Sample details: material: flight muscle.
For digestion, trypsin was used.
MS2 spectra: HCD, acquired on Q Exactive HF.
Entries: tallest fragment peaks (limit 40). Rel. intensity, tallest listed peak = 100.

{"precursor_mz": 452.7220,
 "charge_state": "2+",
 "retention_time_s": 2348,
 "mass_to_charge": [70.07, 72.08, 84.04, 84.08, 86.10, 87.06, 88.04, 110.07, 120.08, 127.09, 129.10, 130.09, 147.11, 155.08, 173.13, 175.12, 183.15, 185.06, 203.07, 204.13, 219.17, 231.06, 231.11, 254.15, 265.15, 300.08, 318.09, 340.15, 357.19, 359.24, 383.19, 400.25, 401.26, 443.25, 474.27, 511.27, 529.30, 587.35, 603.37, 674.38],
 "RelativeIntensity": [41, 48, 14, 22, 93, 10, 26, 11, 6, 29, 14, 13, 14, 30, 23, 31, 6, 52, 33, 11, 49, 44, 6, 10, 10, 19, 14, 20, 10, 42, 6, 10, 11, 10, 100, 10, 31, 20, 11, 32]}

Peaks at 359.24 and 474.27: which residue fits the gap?
The distance between the peaks is 115.03, which fits the residue mass of aspartate (D), 115.03.

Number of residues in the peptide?
Length: 8 residues.

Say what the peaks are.
* 175.12 = y1 +R
* 359.24 = y3 +AI
* 474.27 = y4 +D
* 587.35 = y5 +I
* 674.38 = y6 +S
* 231.06 = b2 +DD
* 318.09 = b3 +S
* 300.08 = b3-H2O
* 88.04 = a1
* 203.07 = a2
* 86.10 = imm. L/I

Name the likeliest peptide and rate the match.
DDSIDAIR (99%)

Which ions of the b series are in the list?
b2 and b3.

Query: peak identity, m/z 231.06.
m/z 231.06 is b2: the first 2 residues (DD), charge 1+.

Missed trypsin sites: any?
No missed cleavages.